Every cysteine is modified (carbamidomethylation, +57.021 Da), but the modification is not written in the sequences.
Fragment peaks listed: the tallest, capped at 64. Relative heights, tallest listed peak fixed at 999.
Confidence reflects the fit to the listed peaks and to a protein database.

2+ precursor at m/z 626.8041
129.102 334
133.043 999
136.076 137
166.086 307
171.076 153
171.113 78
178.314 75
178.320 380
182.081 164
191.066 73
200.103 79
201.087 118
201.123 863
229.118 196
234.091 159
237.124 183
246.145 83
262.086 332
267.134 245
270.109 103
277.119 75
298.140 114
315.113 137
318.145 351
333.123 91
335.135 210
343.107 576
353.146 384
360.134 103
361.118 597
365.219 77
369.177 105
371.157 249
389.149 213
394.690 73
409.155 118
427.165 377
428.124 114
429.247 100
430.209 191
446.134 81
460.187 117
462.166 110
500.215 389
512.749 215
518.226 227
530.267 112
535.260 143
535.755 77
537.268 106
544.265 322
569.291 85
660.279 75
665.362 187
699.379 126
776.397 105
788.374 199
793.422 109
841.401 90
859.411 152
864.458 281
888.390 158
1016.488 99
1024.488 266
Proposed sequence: DLCAQKGDKAF - high, 99%
Calculated mass: 1251.5918 Da; Mass error: +1.5 ppm; Source protein: IgGFc-binding protein (FCGBP, Q9Y6R7); Position in protein: 5079-5089; Taxon: Homo sapiens
Peaks accounted for:
imm C(cam)	133.043
y1+	166.086
a2+	201.123
b2+	229.118
y2+	237.124
CAQ internal	360.134
y3+	365.219
b3+	389.149
KGDK internal	429.247
b4+	460.187
y9++	512.749
b10-H2O++	535.260
b10-NH3++	535.755
y5+	537.268
b10++	544.265
y10++	569.291
y6+	665.362
y7-NH3+	776.397
y7+	793.422
y8+	864.458
b8+	888.390
b9+	1016.488
y9+	1024.488

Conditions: The sample was sourced from Homo sapiens. Experimental condition: method: Orbitrap Fusion Lumos, chymotrypsin digest, EThcD. The proteins were cleaved with chymotrypsin. Fragmentation | HCD.